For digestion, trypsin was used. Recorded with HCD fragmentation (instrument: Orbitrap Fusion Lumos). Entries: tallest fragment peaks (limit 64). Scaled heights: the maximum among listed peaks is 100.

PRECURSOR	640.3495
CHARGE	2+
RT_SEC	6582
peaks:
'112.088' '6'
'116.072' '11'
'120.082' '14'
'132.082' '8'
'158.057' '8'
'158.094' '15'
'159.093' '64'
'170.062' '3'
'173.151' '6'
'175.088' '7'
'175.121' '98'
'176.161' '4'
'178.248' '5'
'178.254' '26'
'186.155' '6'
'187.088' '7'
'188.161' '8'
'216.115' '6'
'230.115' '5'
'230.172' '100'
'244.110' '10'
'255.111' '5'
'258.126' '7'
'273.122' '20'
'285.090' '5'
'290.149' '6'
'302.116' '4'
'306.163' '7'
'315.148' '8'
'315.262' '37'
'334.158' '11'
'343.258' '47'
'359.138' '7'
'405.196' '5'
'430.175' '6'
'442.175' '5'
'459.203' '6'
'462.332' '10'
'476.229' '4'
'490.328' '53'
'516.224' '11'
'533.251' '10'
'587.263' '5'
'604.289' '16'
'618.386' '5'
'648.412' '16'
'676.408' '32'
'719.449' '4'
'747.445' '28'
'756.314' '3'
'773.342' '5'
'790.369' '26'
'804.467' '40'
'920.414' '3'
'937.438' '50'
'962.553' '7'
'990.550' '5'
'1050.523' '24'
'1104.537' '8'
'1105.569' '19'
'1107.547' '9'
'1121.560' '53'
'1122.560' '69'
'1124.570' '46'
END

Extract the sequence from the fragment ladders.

Charge 2+ and m/z 640.3495 put the neutral mass of the precursor at 1278.684 Da.

The y series is read from the C-terminus and starts from water plus a proton (19.018):
y1 175.121: +156.103 = R
y2 290.149: +115.028 = D
y3 476.229: +186.080 = W
y4 533.251: +57.022 = G
y5 604.289: +71.038 = A
y6 790.369: +186.080 = W
y7 937.438: +147.069 = F
Gap from the last y ion to MH+: 342.25 = L/I with the terminal +229.16

b-ion series, N-terminus onward, starting at 1.007 (a proton):
b1 343.258: +342.251 = L/I with the terminal +229.16
b2 490.328: +147.070 = F
b3 676.408: +186.080 = W
b4 747.445: +71.037 = A
b5 804.467: +57.022 = G
b6 990.550: +186.083 = W
b7 1105.569: +115.019 = D
Last b -> MH+ - H2O (whole peptide): 156.11 = R

Record: peptide (+229.16)-LFWAGWDR, matched; mass 1278.671 Da, calculated. The mass differences alone cannot distinguish L from I.

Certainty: very strong
Peak assignments: 112.088 = immonium R-NH3, 120.082 = immonium F, 158.094 = y_1-NH3, 159.093 = immonium W, 175.121 = y_1, 216.115 = GW-CO internal, 230.172 = intact tag, 244.110 = GW internal, 258.126 = y_4-H2O^2, 273.122 = y_2-NH3, 290.149 = y_2, 302.116 = WD internal, 306.163 = FW-CO internal, 315.148 = WAG internal, 315.262 = a_1, 334.158 = FW internal, 343.258 = b_1, 359.138 = GWD internal, 405.196 = FWA internal, 430.175 = AGWD internal, 459.203 = y_3-NH3, 462.332 = a_2, 476.229 = y_3, 490.328 = b_2, 516.224 = y_4-NH3, 533.251 = y_4, 587.263 = y_5-NH3, 604.289 = y_5, 648.412 = a_3, 676.408 = b_3, 719.449 = a_4, 747.445 = b_4, 773.342 = y_6-NH3, 790.369 = y_6, 804.467 = b_5, 920.414 = y_7-NH3, 937.438 = y_7, 962.553 = a_6, 990.550 = b_6, 1105.569 = b_7